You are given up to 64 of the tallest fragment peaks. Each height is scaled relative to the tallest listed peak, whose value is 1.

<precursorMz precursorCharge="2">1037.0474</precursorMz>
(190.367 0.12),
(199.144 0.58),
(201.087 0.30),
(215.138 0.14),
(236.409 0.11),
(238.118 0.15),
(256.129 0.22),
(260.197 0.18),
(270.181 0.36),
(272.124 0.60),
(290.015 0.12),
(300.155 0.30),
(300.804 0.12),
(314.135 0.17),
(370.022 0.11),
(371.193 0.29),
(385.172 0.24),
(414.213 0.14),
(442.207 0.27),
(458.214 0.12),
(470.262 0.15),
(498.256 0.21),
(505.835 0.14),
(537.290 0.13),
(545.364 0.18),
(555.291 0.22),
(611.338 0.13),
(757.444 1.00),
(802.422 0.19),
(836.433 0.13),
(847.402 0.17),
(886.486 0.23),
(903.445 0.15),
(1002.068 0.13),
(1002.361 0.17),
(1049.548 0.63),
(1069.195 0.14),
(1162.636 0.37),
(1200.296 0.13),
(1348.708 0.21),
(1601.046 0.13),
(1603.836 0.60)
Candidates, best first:
1) VVAEAPGTWLYEPDTAIIK: secure
Modifications: none
Formula: C97H149N21O29
Theoretical neutral mass: 2072.0830 Da
Precursor mass error: -1.3 ppm
Bond coverage: 10 of 18
Taxon: Chlorobaculum tepidum
Residues the ladder does not order: E4-A5, P6-T8, P13-D14, T15-I17, I18-K19
Ion assignments: 260.197 (y2), 545.364 (y5), 757.444 (y7), 886.486 (y8), 1049.548 (y9), 1162.636 (y10), 1348.708 (y11), 1603.836 (y14), 802.422 (y14++), 199.144 (b2), 270.181 (b3), 470.262 (b5), 201.087 (int(AE)), 238.118 (int(PGT-H2O)), 256.129 (int(PGT)), 272.124 (int(AEA)), 300.155 (int(VAE)), 314.135 (int(PDT)), 371.193 (int(VAEA)), 385.172 (int(PDTA)), 442.207 (int(PGTW)), 498.256 (int(PDTAI)), 555.291 (int(PGTWL)), 611.338 (int(PDTAII))

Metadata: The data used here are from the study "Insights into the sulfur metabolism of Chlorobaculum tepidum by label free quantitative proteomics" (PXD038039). The sample originates from Chlorobaculum tepidum TLS. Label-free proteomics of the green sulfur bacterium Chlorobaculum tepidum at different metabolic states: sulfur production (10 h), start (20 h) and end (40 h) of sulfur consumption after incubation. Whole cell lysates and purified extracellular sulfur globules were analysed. Cleaved with trypsin. Which fragmentation method? HCD.